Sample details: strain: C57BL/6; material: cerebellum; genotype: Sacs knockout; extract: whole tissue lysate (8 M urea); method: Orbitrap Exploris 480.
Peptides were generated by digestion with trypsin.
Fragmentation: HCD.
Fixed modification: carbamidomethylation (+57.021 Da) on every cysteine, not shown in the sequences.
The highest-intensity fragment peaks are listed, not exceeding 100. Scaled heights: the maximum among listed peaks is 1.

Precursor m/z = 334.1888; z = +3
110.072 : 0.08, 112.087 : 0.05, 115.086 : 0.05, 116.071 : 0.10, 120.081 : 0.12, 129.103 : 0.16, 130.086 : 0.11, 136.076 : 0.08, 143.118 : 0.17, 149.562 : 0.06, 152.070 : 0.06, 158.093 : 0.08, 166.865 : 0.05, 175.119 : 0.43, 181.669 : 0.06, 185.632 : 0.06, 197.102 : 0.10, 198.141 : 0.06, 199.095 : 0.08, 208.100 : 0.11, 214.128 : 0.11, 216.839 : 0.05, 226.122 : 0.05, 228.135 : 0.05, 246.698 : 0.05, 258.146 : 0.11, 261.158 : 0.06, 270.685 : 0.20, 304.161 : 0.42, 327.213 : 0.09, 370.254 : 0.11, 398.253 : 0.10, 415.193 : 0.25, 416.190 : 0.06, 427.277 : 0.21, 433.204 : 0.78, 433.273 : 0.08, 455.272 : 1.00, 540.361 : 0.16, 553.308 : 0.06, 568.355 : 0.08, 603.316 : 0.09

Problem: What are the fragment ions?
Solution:
m/z 175.12: y(1)+
m/z 304.16: y(2)+
m/z 433.20: y(3)+
m/z 214.13: b(2)+
m/z 327.21: b(3)+
m/z 398.25: b(4)+
m/z 455.27: b(5)+
m/z 568.36: b(6)+
m/z 158.09: y(1)-NH3+
m/z 415.19: y(3)-H2O+
m/z 208.10: y(3)-H2O++
m/z 197.10: b(2)-NH3+
m/z 370.25: a(4)+
m/z 427.28: a(5)+
m/z 540.36: a(6)+
m/z 112.09: imm R-NH3

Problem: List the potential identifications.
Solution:
1) GRLAGIEER | firm, 99%

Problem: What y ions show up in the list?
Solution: y1, y2 and y3.

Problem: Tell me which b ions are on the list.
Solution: b2, b3, b4, b5 and b6.

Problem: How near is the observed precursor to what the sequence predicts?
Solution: theoretical_mz=334.1893; error=-1.6 ppm.